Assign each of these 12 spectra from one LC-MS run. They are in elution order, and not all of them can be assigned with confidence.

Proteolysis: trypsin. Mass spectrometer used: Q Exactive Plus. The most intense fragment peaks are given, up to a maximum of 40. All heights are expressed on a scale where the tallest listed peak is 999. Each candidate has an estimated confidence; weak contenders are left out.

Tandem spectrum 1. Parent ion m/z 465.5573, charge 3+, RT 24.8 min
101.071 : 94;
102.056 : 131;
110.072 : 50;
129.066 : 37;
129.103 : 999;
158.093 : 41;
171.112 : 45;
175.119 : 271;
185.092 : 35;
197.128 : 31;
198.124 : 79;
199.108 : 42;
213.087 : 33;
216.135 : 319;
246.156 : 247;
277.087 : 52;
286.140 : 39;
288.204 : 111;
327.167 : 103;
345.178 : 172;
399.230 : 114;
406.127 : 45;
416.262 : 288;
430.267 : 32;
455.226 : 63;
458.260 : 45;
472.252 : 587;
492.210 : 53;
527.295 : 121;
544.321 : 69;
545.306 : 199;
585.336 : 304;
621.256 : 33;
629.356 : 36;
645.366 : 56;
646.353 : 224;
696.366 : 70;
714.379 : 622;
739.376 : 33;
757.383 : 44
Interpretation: SKM(ox)EEQTQ(deam)QIR
Match probability: 85%
Alternatives: SKM(ox)EEQ(deam)TQQIR 10%
Localization is not certain.
Formula: C55H95N17O23S
Bond coverage: 8 of 10
Neutral mass: 1393.650 Da
Assignments for the leading candidate: immonium Q at 101.071 | immonium E at 102.056 | y1-NH3 at 158.093 | y1 at 175.119 | b2-H2O at 198.124 | b2-NH3 at 199.108 | b2 at 216.135 | y2 at 288.204 | internal-M(ox)EE at 406.127 | y3 at 416.262 | b4 at 492.210 | y4-H2O at 527.295 | y4 at 545.306 | b5 at 621.256 | y5 at 646.353 | y6-NH3 at 757.383

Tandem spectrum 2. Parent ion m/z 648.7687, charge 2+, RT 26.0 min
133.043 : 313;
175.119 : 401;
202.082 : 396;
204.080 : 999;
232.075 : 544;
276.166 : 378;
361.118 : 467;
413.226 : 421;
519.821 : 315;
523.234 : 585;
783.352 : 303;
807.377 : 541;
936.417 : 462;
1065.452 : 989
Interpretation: C(cam)AEETNSAVC(cam)R
Match probability: 90%
Formula: C48H81N17O21S2
Bond coverage: 4 of 10
Neutral mass: 1295.523 Da
Assignments: a1 at 133.043 | y1 at 175.119 | internal-NS at 202.082 | a2 at 204.080 | b2 at 232.075 | b3 at 361.118 | y7 at 807.377 | y8 at 936.417 | y9 at 1065.452

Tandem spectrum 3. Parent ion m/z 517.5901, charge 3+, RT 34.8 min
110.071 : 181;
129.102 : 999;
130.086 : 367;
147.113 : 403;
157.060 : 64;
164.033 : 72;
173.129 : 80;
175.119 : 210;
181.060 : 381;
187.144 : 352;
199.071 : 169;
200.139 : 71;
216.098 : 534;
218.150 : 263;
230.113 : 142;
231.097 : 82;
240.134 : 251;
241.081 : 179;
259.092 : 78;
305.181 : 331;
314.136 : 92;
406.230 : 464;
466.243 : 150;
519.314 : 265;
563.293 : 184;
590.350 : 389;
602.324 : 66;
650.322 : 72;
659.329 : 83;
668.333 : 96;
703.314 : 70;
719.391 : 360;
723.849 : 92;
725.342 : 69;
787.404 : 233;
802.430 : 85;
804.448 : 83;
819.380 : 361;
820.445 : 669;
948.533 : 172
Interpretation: SQEEEKTEALTSAK
Match probability: 99%
Formula: C63H107N17O28
Bond coverage: 10 of 13
Neutral mass: 1549.748 Da
Assignments: y1-H2O at 129.102 | y1-NH3 at 130.086 | y1 at 147.113 | b2-NH3 at 199.071 | y2-H2O at 200.139 | b2 at 216.098 | y2 at 218.150 | internal-TE at 231.097 | internal-EE-H2O at 241.081 | internal-EE at 259.092 | y3 at 305.181 | y4 at 406.230 | y5 at 519.314 | y6 at 590.350 | y12-H2O²⁺ at 659.329 | y12²⁺ at 668.333 | y7 at 719.391 | y13-NH3²⁺ at 723.849 | y8-H2O at 802.430 | y8 at 820.445 | y9 at 948.533

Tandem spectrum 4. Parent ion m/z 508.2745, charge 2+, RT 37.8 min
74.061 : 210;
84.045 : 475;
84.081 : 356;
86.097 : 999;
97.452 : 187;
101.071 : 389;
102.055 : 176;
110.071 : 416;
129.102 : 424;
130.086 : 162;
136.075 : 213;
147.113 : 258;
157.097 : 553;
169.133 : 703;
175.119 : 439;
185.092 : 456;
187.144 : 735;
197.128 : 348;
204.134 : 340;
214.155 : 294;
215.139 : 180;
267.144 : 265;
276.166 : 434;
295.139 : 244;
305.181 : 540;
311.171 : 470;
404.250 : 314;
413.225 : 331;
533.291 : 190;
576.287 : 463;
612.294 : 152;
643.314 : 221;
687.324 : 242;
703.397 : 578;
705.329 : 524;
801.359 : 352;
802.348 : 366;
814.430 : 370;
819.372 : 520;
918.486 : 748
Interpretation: PSQGLEVTGK
Match probability: 99%
Formula: C43H74N12O16
Bond coverage: 8 of 9
Neutral mass: 1014.534 Da
Assignments: immonium T at 74.061 | immonium E-H2O at 84.045 | immonium K-NH3 at 84.081 | immonium L/I at 86.097 | immonium Q at 101.071 | immonium E at 102.055 | y1-H2O at 129.102 | y1-NH3 at 130.086 | y1 at 147.113 | a2 at 157.097 | b2 at 185.092 | y2 at 204.134 | b3-H2O at 295.139 | y3 at 305.181 | y4 at 404.250 | y5 at 533.291 | b6 at 612.294 | y7 at 703.397 | y8-NH3 at 814.430 | y9 at 918.486

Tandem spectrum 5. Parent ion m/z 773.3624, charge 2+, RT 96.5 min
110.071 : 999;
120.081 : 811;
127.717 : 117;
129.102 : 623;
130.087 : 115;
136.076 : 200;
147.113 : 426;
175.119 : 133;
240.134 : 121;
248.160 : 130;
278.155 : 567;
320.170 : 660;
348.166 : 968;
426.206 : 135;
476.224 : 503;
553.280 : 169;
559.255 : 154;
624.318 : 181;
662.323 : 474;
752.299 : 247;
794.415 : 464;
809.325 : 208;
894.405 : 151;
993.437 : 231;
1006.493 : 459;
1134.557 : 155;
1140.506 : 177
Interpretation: LN(-nh3)HQM(ox)EGLAFQMK
Match probability: 70%
Neutral mass: 1544.710 Da
Assignments: immonium H at 110.071 | immonium F at 120.081 | y1-H2O at 129.102 | y1-NH3 at 130.087 | y1 at 147.113 | y2 at 278.155 | a3 at 320.170 | b3 at 348.166 | b4 at 476.224 | y4 at 553.280 | y5 at 624.318 | b6 at 752.299 | y7 at 794.415 | b7 at 809.325 | b9 at 993.437 | y10-CH4SO at 1134.557 | b10 at 1140.506

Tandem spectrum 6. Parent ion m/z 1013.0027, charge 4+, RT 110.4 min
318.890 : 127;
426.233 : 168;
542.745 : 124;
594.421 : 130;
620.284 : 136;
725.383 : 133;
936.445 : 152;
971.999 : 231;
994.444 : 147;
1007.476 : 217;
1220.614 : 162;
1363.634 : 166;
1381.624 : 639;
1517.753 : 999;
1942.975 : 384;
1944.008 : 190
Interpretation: NSVLGHEQAASAESPGATALDVPAEKPEASGPQELYTGLR selected as M+1
Match probability: 60%
Neutral mass: 4047.982 Da (M+1 peak)
Assignments: y7²⁺ at 426.233 | b9 at 936.445 | y18²⁺ at 971.999 | b10 at 1007.476 | y11 at 1220.614 | b14-H2O at 1363.634 | b14 at 1381.624 | y14 at 1517.753 | y18 at 1942.975

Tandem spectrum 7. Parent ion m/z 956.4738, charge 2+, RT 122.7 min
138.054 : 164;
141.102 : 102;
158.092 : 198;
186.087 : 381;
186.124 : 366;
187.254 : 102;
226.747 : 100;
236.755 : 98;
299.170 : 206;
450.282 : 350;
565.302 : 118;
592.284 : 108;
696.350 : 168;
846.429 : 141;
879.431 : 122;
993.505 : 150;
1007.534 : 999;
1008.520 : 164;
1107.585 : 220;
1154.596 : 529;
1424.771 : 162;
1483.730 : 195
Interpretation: NALENSQFPTIMDFRK selected as M+1
Match probability: 99%
Formula: C84H131N23O26S
Bond coverage: 8 of 15
Neutral mass: 1910.933 Da (M+1 peak)
Assignments: a2 at 158.092 | b2 at 186.087 | b3 at 299.170 | y3 at 450.282 | y4 at 565.302 | y5 at 696.350 | y8 at 1007.534 | y9 at 1154.596 | y12 at 1483.730

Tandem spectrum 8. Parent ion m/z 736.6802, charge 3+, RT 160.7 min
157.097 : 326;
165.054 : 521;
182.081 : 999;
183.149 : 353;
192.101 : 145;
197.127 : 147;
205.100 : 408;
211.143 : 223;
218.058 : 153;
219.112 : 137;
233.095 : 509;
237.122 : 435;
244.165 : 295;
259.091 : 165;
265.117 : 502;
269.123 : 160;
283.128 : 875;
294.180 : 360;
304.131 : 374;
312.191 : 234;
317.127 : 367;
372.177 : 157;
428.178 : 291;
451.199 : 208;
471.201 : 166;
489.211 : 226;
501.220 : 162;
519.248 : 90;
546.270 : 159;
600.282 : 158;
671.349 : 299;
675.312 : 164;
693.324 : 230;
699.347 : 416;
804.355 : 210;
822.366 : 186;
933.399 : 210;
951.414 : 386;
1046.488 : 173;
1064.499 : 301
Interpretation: TMAFLEEELPITAC(cam)GVYTY
Match probability: 99%
Formula: C100H150N20O32S2
Bond coverage: 9 of 18
Neutral mass: 2207.019 Da
Assignments: internal-GV at 157.097 | y1 at 182.081 | internal-LP-CO at 183.149 | a2 at 205.100 | internal-LP at 211.143 | internal-C(cam)G at 218.058 | internal-AF at 219.112 | b2 at 233.095 | internal-EE at 259.091 | y2-H2O at 265.117 | y2 at 283.128 | internal-PIT-H2O at 294.180 | b3 at 304.131 | internal-PIT at 312.191 | internal-C(cam)GV at 317.127 | internal-LEE at 372.177 | y3-H2O at 428.178 | b4 at 451.199 | internal-LEEE at 501.220 | b5-H2O at 546.270 | internal-PITAC(cam)G at 600.282 | b6-H2O at 675.312 | b6 at 693.324 | b7-H2O at 804.355 | b7 at 822.366 | b8-H2O at 933.399 | b8 at 951.414 | b9-H2O at 1046.488 | b9 at 1064.499

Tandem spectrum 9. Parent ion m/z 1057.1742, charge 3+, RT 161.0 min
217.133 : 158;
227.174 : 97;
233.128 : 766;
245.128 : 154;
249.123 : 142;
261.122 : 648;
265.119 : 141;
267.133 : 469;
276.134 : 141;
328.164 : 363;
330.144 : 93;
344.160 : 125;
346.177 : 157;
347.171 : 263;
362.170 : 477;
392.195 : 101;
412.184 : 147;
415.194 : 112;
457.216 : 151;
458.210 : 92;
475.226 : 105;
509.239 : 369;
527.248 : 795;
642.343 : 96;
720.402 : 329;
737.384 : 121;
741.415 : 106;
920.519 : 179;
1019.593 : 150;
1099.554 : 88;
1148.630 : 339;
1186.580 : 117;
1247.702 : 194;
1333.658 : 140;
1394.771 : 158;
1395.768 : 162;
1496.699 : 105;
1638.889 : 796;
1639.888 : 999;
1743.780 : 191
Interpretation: LLTDQAVDKDSFYC(cam)SPFTISGSPLPYTF
Match probability: 90%
Formula: C146H213N31O46S
Bond coverage: 10 of 27
Neutral mass: 3168.501 Da
Assignments: b2 at 227.174 | y2-H2O at 249.123 | y2 at 267.133 | internal-PFT-H2O at 328.164 | internal-PYT-H2O at 344.160 | internal-PFT at 346.177 | internal-PYT at 362.170 | y3-H2O at 412.184 | y4-H2O at 509.239 | y4 at 527.248 | b6 at 642.343 | y6 at 737.384 | b7 at 741.415 | b10 at 1099.554 | b11 at 1186.580 | b12 at 1333.658 | b15 at 1743.780

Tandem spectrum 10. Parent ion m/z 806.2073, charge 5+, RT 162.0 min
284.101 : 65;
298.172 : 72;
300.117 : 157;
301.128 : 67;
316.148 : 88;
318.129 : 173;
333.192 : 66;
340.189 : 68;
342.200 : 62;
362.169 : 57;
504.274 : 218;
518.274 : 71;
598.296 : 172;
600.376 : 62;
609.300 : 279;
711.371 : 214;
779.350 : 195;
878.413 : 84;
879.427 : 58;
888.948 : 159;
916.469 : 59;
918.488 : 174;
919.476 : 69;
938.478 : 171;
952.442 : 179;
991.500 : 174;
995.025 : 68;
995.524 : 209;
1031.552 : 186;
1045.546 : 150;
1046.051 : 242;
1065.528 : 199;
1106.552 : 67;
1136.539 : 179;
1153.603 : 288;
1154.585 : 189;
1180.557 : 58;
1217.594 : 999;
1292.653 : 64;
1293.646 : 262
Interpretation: TESVEYVDDNKLAGYLHTLVQNLVNNGYVRDETVR selected as M+3
Match probability: 50%
Alternatives: TESVEYVDDN(deam)KLAGYLHTLVQNLVNNGYVRDETVR selected as M+2 5%
Deamidation and a 13C precursor both add about 1 Da.
Neutral mass: 4026.000 Da (M+3 peak)
Assignments for the leading candidate: b3-H2O at 300.117 | internal-ESV at 316.148 | b3 at 318.129 | y4 at 504.274 | y15²⁺ at 888.948 | y16²⁺ at 938.478 | y17²⁺ at 995.025 | y17²⁺ isotope at 995.524 | y18²⁺ at 1045.546 | y18²⁺ isotope at 1046.051 | b23-NH3²⁺ at 1293.646

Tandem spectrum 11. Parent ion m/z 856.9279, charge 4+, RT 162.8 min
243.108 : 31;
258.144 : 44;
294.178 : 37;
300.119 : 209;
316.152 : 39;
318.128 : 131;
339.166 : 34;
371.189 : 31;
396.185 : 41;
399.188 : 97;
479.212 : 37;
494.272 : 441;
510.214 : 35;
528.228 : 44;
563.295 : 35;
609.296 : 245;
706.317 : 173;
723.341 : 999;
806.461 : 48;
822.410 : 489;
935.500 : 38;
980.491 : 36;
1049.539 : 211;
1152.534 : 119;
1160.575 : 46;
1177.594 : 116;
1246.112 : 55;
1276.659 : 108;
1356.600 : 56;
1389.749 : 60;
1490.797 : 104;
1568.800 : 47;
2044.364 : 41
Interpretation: TESVEYVDDNKLAGYLHTLVQNLVNN(deam)GYVR
Match probability: 90%
Formula: C151H234N40O51
Bond coverage: 11 of 29
Neutral mass: 3423.682 Da
Assignments: internal-QN at 243.108 | b3-H2O at 300.119 | internal-ESV at 316.152 | b3 at 318.128 | b4-H2O at 399.188 | internal-SVEY at 479.212 | y4 at 494.272 | b5-H2O at 528.228 | y5 at 609.296 | y6-NH3 at 706.317 | y6 at 723.341 | y7 at 822.410 | y8 at 935.500 | y9 at 1049.539 | y10-NH3 at 1160.575 | y10 at 1177.594 | y11 at 1276.659 | y12 at 1389.749 | y13 at 1490.797

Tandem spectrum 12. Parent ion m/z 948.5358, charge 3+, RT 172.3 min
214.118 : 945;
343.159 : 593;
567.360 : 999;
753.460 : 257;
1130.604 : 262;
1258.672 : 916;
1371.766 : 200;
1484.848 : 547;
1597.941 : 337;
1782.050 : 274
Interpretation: NVEATSYALLALLLLKDFDSVPPVVR
Match probability: 90%
Formula: C132H215N31O38
Bond coverage: 10 of 25
Neutral mass: 2842.586 Da
Assignments: b2 at 214.118 | b3 at 343.159 | y5 at 567.360 | y7 at 753.460 | y10 at 1130.604 | y11 at 1258.672 | y12 at 1371.766 | y13 at 1484.848 | y14 at 1597.941 | y16 at 1782.050